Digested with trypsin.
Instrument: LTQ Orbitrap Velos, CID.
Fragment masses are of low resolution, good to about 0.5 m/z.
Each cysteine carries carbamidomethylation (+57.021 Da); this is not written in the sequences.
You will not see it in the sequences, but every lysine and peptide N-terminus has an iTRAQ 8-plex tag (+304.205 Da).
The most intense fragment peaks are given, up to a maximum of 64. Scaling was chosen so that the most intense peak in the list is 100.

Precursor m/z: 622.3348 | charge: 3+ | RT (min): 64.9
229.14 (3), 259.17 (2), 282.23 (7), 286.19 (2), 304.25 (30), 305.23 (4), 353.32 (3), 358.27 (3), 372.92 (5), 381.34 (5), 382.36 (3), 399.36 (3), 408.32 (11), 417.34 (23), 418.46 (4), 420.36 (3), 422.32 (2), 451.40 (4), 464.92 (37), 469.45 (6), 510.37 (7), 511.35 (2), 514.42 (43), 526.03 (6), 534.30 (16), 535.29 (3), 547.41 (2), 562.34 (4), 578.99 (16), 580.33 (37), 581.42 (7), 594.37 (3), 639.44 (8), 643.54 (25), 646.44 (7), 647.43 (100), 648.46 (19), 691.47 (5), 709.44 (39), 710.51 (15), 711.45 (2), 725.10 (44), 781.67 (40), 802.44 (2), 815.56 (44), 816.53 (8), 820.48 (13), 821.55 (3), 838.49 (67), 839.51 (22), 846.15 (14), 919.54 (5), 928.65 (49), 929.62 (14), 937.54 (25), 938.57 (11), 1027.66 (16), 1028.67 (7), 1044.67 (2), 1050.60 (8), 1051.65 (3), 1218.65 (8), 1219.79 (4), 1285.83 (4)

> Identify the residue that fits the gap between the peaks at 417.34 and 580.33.
Observed difference: 162.99. Matching residue: tyrosine (Y). Residue mass: 163.06.

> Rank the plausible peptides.
DNIPALVEEYLER
Conf.: 99%
Runners-up: none close

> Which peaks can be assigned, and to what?
286.19 y(2)-H2O, 304.25 y(2), 399.36 y(3)-H2O, 408.32 b(5)(2+), 417.34 y(3), 418.46 y(3)+i, 420.36 b(1), 464.92 b(6)(2+), 469.45 y(7)(2+), 514.42 b(7)(2+), 526.03 y(8)(2+), 534.30 b(2), 535.29 b(2)+i, 562.34 y(4)-H2O, 578.99 b(8)(2+), 580.33 y(4), 581.42 y(4)+i, 643.54 b(9)(2+), 647.43 b(3), 648.46 b(3)+i, 691.47 y(5)-H2O, 709.44 y(5), 710.51 y(5)+i, 725.10 b(10)(2+), 781.67 b(11)(2+), 815.56 b(5), 816.53 b(5)+i, 820.48 y(6)-H2O, 821.55 y(6)-H2O+i, 838.49 y(6), 839.51 y(6)+i, 846.15 b(12)(2+), 919.54 y(7)-H2O, 928.65 b(6), 929.62 b(6)+i, 937.54 y(7), 938.57 y(7)+i, 1027.66 b(7), 1028.67 b(7)+i, 1050.60 y(8), 1051.65 y(8)+i, 1218.65 y(10), 1219.79 y(10)+i, 1285.83 b(9)

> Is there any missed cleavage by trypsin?
It has none.

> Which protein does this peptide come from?
Activating signal cointegrator 1 complex subunit 2 (Ascc2, A0A8I6ANY1, Rattus norvegicus), residues 46 to 58.

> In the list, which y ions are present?
y2, y3, y4, y5, y6, y7, y8 and y10.